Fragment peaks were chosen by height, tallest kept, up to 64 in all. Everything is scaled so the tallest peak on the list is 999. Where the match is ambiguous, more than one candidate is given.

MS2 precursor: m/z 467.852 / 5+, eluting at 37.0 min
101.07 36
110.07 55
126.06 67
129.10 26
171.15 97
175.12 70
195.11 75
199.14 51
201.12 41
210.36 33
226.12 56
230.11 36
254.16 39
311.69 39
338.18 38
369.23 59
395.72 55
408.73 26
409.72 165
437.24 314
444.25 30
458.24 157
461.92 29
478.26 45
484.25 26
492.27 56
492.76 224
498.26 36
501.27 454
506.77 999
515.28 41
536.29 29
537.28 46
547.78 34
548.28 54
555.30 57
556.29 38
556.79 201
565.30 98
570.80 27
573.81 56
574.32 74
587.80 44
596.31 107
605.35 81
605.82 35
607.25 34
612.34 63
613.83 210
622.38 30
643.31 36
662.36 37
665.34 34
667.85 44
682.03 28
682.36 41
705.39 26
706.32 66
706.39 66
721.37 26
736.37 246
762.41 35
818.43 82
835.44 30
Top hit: PPPPQGRPQGPPQQGGHPRPPR
Estimated confidence: very high, 99%
Formula: C102H159N37O27 | Protein match: Salivary acidic proline-rich phosphoprotein 1/2 (PRH1, P02810) | Position in protein: 101-122 | Taxon: Homo sapiens | Order not fixed by the main ion series: P4-Q9, G16-H17, P18-R19
Annotated peaks: {"y1": 175.12, "y3": 369.23, "y5": 622.38, "y5 2+": 311.69, "y7 2+": 408.73, "y8 2+": 437.24, "y9 2+": 501.27, "y10 2+": 565.30, "y11 2+": 613.83, "y19 3+": 682.03, "b2": 195.11, "b9 2+": 478.26, "b10 2+": 506.77, "b11 2+": 555.30, "b13 2+": 667.85, "y2-H2O": 254.16, "y5-NH3": 605.35, "y9-NH3 2+": 492.76, "y10-NH3 2+": 556.79, "b6-H2O": 556.29, "b10-NH3 2+": 498.26, "internal PQ": 226.12, "imm(Q)": 101.07, "imm(H)": 110.07, "y19 3+ iso1": 682.36}

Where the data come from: Species: Homo sapiens. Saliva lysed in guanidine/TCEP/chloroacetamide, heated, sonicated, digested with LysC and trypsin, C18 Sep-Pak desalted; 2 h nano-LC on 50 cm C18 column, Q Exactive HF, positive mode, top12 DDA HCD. Recorded for this sample: material: stimulated saliva; extract: LysC and trypsin digest; method: nano-LC C18 reversed phase, Q Exactive HF, top12 DDA HCD. The experiment used HCD for fragmentation.